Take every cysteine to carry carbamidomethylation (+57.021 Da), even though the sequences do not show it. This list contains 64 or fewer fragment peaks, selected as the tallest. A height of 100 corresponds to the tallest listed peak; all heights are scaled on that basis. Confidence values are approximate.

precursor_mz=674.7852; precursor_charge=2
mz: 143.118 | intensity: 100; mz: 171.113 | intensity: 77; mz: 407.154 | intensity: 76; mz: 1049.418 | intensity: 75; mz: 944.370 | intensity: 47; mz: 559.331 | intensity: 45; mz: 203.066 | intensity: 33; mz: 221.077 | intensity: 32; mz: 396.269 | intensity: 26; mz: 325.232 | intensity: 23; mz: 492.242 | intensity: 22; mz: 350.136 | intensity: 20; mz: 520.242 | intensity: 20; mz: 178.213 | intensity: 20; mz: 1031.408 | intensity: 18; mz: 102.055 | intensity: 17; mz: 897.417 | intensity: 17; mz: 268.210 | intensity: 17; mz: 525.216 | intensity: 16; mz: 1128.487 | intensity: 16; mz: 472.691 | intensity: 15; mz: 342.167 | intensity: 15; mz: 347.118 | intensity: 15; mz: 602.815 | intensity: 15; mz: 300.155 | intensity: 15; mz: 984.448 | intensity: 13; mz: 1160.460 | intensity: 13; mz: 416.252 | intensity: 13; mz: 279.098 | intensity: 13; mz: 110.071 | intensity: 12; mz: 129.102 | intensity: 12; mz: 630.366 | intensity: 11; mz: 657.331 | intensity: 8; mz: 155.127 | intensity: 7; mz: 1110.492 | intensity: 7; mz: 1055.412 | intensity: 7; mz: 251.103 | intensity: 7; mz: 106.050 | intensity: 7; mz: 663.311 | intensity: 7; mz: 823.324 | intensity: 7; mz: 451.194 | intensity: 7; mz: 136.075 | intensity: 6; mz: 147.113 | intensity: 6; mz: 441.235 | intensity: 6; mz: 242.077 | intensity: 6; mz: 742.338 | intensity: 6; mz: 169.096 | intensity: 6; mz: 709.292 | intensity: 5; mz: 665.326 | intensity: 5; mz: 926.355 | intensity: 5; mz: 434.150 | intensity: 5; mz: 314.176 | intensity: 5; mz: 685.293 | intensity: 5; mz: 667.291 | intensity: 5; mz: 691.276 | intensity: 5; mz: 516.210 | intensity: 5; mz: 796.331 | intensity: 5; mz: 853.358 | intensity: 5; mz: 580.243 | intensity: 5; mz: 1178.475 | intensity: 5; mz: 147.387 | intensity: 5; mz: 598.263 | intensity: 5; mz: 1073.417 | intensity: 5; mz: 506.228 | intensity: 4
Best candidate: GLEPEHSFSGSDS (high, 99%)
Modifications: none
Theoretical neutral mass: 1347.5579 Da
Error: -1.5 ppm
Bonds covered: 8 of 12
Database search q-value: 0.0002
Neutral mass: 1347.556 Da
Peptide ends: one end was not made by the enzyme
Order taken from the database: G1-L2, P4-E5, S7-F8, G10-S11
Fragment assignments:
mz: 143.118 | intensity: 100 | label: a(2); mz: 171.113 | intensity: 77 | label: b(2); mz: 407.154 | intensity: 76 | label: none; mz: 1049.418 | intensity: 75 | label: y(10); mz: 944.370 | intensity: 47 | label: none; mz: 559.331 | intensity: 45 | label: none; mz: 203.066 | intensity: 33 | label: y(2)-18; mz: 221.077 | intensity: 32 | label: y(2); mz: 396.269 | intensity: 26 | label: none; mz: 325.232 | intensity: 23 | label: none; mz: 492.242 | intensity: 22 | label: none; mz: 350.136 | intensity: 20 | label: none; mz: 520.242 | intensity: 20 | label: none; mz: 178.213 | intensity: 20 | label: none; mz: 1031.408 | intensity: 18 | label: y(10)-18; mz: 102.055 | intensity: 17 | label: E immonium; mz: 897.417 | intensity: 17 | label: b(8); mz: 268.210 | intensity: 17 | label: none; mz: 525.216 | intensity: 16 | label: y(10)(2+); mz: 1128.487 | intensity: 16 | label: b(11); mz: 472.691 | intensity: 15 | label: none; mz: 342.167 | intensity: 15 | label: none; mz: 347.118 | intensity: 15 | label: y(4)-18; mz: 602.815 | intensity: 15 | label: none; mz: 300.155 | intensity: 15 | label: b(3); mz: 984.448 | intensity: 13 | label: b(9); mz: 1160.460 | intensity: 13 | label: y(11)-18; mz: 416.252 | intensity: 13 | label: none; mz: 279.098 | intensity: 13 | label: none; mz: 110.071 | intensity: 12 | label: H immonium; mz: 129.102 | intensity: 12 | label: none; mz: 630.366 | intensity: 11 | label: none; mz: 657.331 | intensity: 8 | label: none; mz: 155.127 | intensity: 7 | label: none; mz: 1110.492 | intensity: 7 | label: b(11)-18; mz: 1055.412 | intensity: 7 | label: none; mz: 251.103 | intensity: 7 | label: none; mz: 106.050 | intensity: 7 | label: y(1); mz: 663.311 | intensity: 7 | label: b(6); mz: 823.324 | intensity: 7 | label: y(8); mz: 451.194 | intensity: 7 | label: internal-PEHS; mz: 136.075 | intensity: 6 | label: none; mz: 147.113 | intensity: 6 | label: none; mz: 441.235 | intensity: 6 | label: none; mz: 242.077 | intensity: 6 | label: none; mz: 742.338 | intensity: 6 | label: none; mz: 169.096 | intensity: 6 | label: none; mz: 709.292 | intensity: 5 | label: none; mz: 665.326 | intensity: 5 | label: none; mz: 926.355 | intensity: 5 | label: none; mz: 434.150 | intensity: 5 | label: y(5)-18; mz: 314.176 | intensity: 5 | label: none; mz: 685.293 | intensity: 5 | label: internal-PEHSFS; mz: 667.291 | intensity: 5 | label: none; mz: 691.276 | intensity: 5 | label: none; mz: 516.210 | intensity: 5 | label: y(10)-18(2+); mz: 796.331 | intensity: 5 | label: none; mz: 853.358 | intensity: 5 | label: none; mz: 580.243 | intensity: 5 | label: none; mz: 1178.475 | intensity: 5 | label: y(11); mz: 147.387 | intensity: 5 | label: none; mz: 598.263 | intensity: 5 | label: internal-PEHSF; mz: 1073.417 | intensity: 5 | label: none; mz: 506.228 | intensity: 4 | label: none

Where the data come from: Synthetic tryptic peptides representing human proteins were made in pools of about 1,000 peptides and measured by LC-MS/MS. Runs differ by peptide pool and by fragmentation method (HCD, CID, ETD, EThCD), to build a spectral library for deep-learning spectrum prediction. Conditions of this sample: run type: standard; material: synthetic tryptic peptide pool. Note that the data were acquired on Orbitrap Fusion ETD with HCD fragmentation. The peptides are synthetic standards.